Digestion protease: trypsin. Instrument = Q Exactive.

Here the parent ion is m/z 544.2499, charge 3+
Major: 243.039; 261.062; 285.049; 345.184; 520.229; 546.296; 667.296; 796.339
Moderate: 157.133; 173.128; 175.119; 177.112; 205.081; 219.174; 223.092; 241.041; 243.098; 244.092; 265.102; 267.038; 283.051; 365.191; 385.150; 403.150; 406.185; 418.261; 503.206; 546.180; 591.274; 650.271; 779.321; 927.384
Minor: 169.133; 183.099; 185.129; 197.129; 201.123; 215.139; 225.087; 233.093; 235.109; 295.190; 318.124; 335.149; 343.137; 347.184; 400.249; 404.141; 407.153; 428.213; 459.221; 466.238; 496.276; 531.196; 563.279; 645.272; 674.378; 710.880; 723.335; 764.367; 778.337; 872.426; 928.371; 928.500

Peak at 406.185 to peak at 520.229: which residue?
The residue matching the gap of 114.044 is asparagine (N), residue mass 114.043.

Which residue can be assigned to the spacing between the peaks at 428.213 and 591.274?
Measured gap 163.061 versus residue mass 163.063: a match to tyrosine (Y).

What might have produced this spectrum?
ALDQYLMEFNAC(+57.02)R
Posterior probability: 0.99
Other contenders: none found

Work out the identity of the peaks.
667.296 y5; 520.229 y4; 796.339 y6; 406.185 y3; 175.119 y1; 157.133 a2; 779.321 y6-NH3; 927.384 y7; 503.206 y4-NH3; 591.274 b5; 650.271 y5-NH3; 335.149 y2; 407.153 int. DQY; 428.213 b4; 318.124 y2-NH3; 185.129 b2; 778.337 y6-H2O; 563.279 a5

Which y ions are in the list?
y1, y2, y3, y4, y5, y6 and y7.